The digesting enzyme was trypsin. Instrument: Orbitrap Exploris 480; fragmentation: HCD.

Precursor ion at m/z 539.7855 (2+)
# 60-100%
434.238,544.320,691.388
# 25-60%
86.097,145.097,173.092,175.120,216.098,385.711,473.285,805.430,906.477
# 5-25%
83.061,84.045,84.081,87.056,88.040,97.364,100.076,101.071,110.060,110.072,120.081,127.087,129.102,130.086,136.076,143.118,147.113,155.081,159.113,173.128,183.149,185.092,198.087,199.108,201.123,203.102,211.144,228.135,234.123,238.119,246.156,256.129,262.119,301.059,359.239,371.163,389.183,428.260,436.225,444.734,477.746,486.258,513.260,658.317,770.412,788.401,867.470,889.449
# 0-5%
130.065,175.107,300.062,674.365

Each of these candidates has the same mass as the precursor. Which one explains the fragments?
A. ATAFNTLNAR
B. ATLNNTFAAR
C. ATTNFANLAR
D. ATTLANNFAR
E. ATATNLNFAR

Final answer: C, ATTNFANLAR.

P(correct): 99%
Matched peaks: 86.097 immonium L/I, 87.056 immonium N, 120.081 immonium F, 145.097 a2, 155.081 b2-H2O, 173.092 b2, 175.107 int(TT-CO), 175.120 y1, 185.092 int(TT-H2O), 198.087 int(TN-H2O), 203.102 int(TT), 216.098 int(TN), 228.135 int(NL), 234.123 int(NF-CO), 246.156 y2, 256.129 b3-H2O, 262.119 int(NF), 359.239 y3, 444.734 y8-H2O^2, 473.285 y4, 544.320 y5, 674.365 y6-NH3, 691.388 y6, 788.401 y7-NH3, 805.430 y7, 889.449 y8-NH3, 906.477 y8